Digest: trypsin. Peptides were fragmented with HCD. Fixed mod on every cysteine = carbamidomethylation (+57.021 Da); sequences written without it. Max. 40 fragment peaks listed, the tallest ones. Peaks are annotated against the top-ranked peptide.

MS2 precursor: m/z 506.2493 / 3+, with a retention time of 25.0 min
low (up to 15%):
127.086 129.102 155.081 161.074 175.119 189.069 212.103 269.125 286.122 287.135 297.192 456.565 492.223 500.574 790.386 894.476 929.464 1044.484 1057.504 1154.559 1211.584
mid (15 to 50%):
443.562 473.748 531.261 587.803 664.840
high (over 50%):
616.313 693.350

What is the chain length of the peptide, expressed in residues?
Length: 15 residues.

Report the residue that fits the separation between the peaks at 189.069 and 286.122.
Delta = 97.053; match: proline (P) (residue mass 97.053).

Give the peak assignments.
  175.12 y1 +R
  492.22 y4 +GME
  790.39 y8
  473.75 y9^2 +R
  531.26 y10^2 +D
  587.80 y11^2 +I
  616.31 y12^2 +G
  664.84 y13^2 +P
  443.56 y13^3
  693.35 y14^2 +G
  189.07 b2 +MG
  286.12 b3 +P
  287.14 y2-17
  929.46 y9-17
  1044.48 y10-17
  161.07 a2
  500.57 precursor-17^3
  127.09 GP-28 internal
  155.08 GP internal
  212.10 GPG internal

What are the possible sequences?
MGPGIDRLGGAGMER
Confidence: 99%